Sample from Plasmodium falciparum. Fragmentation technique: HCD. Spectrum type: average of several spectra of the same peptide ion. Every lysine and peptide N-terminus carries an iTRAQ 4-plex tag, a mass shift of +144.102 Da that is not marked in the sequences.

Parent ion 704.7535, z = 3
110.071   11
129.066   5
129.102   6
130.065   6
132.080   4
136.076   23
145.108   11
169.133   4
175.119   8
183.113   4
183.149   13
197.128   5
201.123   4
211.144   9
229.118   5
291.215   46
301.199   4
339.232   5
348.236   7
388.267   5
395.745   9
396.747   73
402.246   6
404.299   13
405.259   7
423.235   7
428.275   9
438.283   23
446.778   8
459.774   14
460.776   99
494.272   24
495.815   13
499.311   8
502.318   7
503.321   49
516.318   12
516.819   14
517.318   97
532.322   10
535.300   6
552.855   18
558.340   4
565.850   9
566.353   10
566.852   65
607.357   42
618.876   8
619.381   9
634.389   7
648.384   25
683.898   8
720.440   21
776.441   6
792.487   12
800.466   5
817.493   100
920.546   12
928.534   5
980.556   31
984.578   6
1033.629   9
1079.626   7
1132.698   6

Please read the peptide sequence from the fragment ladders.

Precursor record: m/z 704.7535 | charge 3+ | neutral mass 2111.239 Da.

y ions in order from the C-terminus, measured from water plus a proton (19.018):
y1 175.119: +156.101 = R
y3 423.235: +248.116 = maybe F + T; order not shown
y4 494.272: +71.037 = A
y5 607.357: +113.085 = L/I
y6 720.440: +113.083 = L/I
y7 817.493: +97.053 = P
y8 980.556: +163.063 = Y
y9 1079.626: +99.070 = V
From the final y ion to the whole peptide (MH+): 1032.62 = an unread stretch

Series: b; read from: N-terminus; start: a proton (1.007):
b2 405.259: +404.252 = maybe F + L/I, after taking off the terminal +144.10; order not shown
b4 792.487: +387.228 = maybe D + K(+144.10); order not shown
b5 920.546: +128.059 = Q
b6 1033.629: +113.083 = L/I
b7 1132.698: +99.069 = V

Putting the steps together: {404.252}{387.228}QLVYPLLA{248.116}R. This is not a full sequence. L = Leu or Ile.

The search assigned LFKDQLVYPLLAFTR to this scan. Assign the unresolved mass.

404.252: [+144.1021]-LF, 404.255 by calculation
387.228: K[+144.1021]D, 387.224 by calculation
248.116: FT, 248.116 by calculation
The whole peptide comes to 2111.239 Da, against 2111.239 measured.

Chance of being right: 99%
Peak assignments: 175.119: y(1) +R, 423.235: y(3) +FT, 494.272: y(4) +A, 607.357: y(5) +L, 720.440: y(6) +L, 817.493: y(7) +P, 980.556: y(8) +Y, 1079.626: y(9) +V, 405.259: b(2) +LF, 339.232: b(3)^2 +K, 792.487: b(4) +D, 396.747: b(4)^2, 920.546: b(5) +Q, 460.776: b(5)^2, 1033.629: b(6) +L, 517.318: b(6)^2, 1132.698: b(7) +V, 566.852: b(7)^2, 648.384: b(8)^2 +Y, 800.466: y(7)-17, 558.340: b(7)-17^2, 183.149: int(PL-28), 211.144: int(PL), 535.300: int(FKD), 136.076: imm. Y, 145.108: cleaved tag